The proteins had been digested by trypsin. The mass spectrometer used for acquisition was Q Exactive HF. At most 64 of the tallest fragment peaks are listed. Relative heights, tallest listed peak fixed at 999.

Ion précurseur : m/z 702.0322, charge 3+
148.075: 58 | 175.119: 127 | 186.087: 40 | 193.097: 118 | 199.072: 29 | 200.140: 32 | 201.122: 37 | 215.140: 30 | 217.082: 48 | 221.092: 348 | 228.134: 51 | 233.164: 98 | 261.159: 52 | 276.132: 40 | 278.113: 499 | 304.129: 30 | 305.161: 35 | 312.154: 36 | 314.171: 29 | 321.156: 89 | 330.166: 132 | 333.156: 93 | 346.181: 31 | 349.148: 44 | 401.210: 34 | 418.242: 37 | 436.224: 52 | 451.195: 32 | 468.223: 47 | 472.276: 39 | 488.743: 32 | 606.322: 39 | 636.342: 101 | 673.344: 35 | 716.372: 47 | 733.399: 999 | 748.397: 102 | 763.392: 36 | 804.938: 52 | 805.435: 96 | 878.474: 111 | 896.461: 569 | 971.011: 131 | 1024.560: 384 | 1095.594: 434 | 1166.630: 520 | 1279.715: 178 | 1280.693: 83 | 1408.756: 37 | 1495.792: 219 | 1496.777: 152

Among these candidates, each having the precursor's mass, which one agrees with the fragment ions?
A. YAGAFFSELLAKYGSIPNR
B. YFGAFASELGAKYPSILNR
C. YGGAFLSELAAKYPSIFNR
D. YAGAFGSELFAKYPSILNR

Answer: C

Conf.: high, 99%
Assignments:
ion	m/z
y1	175.119
internal-GGA	186.087
a2	193.097
internal-SE-H2O	199.072
internal-AK	200.140
internal-LS	201.122
internal-SE	217.082
b2	221.092
internal-FL-CO	233.164
internal-FL	261.159
internal-GAF	276.132
b3	278.113
internal-LSE-H2O	312.154
internal-ELA	314.171
a4	321.156
internal-LSE	330.166
internal-GGAF	333.156
b4	349.148
y5	636.342
y6-NH3	716.372
y6	733.399
y13^2+	748.397
y14^2+	804.938
y14^2+ M+1	805.435
y15^2+	878.474
y7	896.461
y18^2+	971.011
y8	1024.560
y9	1095.594
y10	1166.630
y11	1279.715
y12	1408.756
y13	1495.792